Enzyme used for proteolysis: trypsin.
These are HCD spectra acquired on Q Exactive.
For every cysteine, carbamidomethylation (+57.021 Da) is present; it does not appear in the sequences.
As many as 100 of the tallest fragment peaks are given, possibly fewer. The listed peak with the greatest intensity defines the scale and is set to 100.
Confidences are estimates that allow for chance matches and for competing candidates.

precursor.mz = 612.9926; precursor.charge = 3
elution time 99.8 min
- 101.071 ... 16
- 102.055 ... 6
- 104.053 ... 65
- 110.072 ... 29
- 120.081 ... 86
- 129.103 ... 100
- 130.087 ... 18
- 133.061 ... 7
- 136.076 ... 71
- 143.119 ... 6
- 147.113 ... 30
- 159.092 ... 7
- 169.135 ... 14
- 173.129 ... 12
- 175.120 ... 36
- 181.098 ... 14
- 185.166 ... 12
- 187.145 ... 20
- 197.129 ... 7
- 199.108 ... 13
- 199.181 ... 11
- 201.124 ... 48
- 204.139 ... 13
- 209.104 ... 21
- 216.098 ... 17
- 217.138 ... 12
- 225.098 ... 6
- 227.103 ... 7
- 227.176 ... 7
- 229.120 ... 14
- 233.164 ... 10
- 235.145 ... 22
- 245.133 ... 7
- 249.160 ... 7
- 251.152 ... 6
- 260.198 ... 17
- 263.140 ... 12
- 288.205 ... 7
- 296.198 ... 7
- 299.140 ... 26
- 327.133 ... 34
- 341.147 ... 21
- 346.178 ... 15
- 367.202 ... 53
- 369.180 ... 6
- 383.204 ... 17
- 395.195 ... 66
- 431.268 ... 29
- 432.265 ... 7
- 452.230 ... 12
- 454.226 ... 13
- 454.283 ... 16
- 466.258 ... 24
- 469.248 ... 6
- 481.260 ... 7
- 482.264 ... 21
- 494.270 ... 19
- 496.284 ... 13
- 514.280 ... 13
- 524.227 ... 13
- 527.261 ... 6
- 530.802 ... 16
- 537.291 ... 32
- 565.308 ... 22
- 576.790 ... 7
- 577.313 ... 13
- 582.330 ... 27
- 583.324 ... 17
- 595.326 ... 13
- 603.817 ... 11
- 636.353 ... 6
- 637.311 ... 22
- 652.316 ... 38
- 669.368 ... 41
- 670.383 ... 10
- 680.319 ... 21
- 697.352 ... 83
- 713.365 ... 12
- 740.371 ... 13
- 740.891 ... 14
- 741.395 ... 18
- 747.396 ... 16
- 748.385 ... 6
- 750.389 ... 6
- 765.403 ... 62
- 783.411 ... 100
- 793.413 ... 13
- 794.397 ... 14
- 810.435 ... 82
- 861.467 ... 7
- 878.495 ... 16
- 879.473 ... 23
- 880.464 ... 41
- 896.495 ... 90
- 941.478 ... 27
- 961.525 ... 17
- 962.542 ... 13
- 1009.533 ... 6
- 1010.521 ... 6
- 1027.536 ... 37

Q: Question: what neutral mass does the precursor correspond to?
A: The expression (m/z − 1.00728) × 3 evaluates to 1835.956 Da.

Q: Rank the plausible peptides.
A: DLKPENIMLNSQGHIK
Confidence in the match: very strong

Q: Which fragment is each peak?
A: y7 at 783.411, y1-H2O at 129.103, y8 at 896.495, b6 at 697.352, b7 at 810.435, immonium M at 104.053, y7-H2O at 765.403, a2 at 201.124, y6 at 669.368, y9 at 1027.536, y1 at 147.113, immonium H at 110.072, y5 at 582.330, b8 at 941.478, y8-NH3 at 879.473, b6-NH3 at 680.319, int PEN at 341.147, y13++ iso1 at 741.395, y1-NH3 at 130.087, int SQ at 216.098, y2 at 260.198, y7-H2O++ at 383.204, immonium Q at 101.071, y4 at 454.283, y8-H2O at 878.495, y13++ at 740.891, b2 at 229.120, b7-NH3 at 793.413, int PE-CO at 199.108, int IM-CO at 217.138, y15++ at 861.467, int IM at 245.133, int PE at 227.103, y9-NH3 at 1010.521, immonium E at 102.055, int HI at 251.152, y9-H2O at 1009.533

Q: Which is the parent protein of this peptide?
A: Ribosomal protein S6 kinase beta-2 (RPS6KB2, A0A8V0ZQJ2, Gallus gallus), residues 190 to 205 (not unique: other genes encoding it, 1).

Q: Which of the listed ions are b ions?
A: b2, b6, b7 and b8.

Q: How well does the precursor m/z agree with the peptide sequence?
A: The deviation from the calculated m/z of 612.9927 is -0.2 ppm.